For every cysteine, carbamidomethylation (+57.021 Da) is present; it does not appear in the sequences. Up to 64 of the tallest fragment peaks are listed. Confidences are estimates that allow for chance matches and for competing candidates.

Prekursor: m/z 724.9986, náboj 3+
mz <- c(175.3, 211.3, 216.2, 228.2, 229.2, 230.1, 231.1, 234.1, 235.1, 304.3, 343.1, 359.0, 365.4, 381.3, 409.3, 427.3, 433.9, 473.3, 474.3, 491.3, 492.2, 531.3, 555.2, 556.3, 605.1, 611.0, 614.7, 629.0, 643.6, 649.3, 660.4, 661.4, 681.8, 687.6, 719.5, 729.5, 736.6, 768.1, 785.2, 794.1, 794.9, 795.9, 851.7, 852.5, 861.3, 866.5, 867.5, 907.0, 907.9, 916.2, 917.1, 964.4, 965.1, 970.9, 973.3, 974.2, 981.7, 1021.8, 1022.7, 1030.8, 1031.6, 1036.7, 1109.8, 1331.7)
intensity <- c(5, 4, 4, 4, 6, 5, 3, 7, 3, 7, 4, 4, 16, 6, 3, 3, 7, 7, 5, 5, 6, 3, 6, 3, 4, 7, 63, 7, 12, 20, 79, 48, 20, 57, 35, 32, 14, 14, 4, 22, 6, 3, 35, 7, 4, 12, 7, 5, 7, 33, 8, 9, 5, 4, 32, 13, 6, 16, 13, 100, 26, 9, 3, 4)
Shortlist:
#1 INN(+0.98)EDN(+0.98)SQFKDHPTLNER, speculative, 35%
#2 IN(+0.98)NEDN(+0.98)SQFKDHPTLNER, speculative, 30%
#3 INN(+0.98)EDNSQ(+0.98)FKDHPTLNER, speculative, 15%
#4 IN(+0.98)NEDNSQ(+0.98)FKDHPTLNER, speculative, 10%
The site of the modification is ambiguous.
Organism: Homo sapiens
Labelled peaks for the first candidate: 175.3: y(1) +R, 304.3: y(2) +E, 531.3: y(4) +LN, 729.5: y(6) +PT, 365.4: y(6)²⁺, 866.5: y(7) +H, 433.9: y(7)²⁺, 981.7: y(8) +D, 1109.8: y(9) +K, 629.0: y(10)²⁺ +F, 736.6: y(12)²⁺ +SQ, 794.1: y(13)²⁺ +N(+0.98), 851.7: y(14)²⁺ +D, 916.2: y(15)²⁺ +E, 973.3: y(16)²⁺ +N(+0.98), 649.3: y(16)³⁺, 1030.8: y(17)²⁺ +N, 687.6: y(17)³⁺, 228.2: b(2) +IN, 343.1: b(3) +N(+0.98), 643.6: y(16)-H2O³⁺, 1021.8: y(17)-H2O²⁺, 964.4: y(8)-NH3 or y(16)-H2O²⁺, 867.5: y(7) M+1

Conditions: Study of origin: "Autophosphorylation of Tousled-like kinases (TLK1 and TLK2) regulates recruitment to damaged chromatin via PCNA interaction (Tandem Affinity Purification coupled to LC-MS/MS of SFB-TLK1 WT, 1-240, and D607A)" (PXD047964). Sample from Homo sapiens. Recorded for this sample: strain: HEK293T; material: cells; treatment: tandem affinity purification with SFB-TLK1 bait; extract: streptavidin and S-protein affinity purified complexes. Protein cleavage by trypsin. The instrument used was Orbitrap Fusion Lumos. Low-resolution MS/MS; allow 0.5 m/z on fragment masses.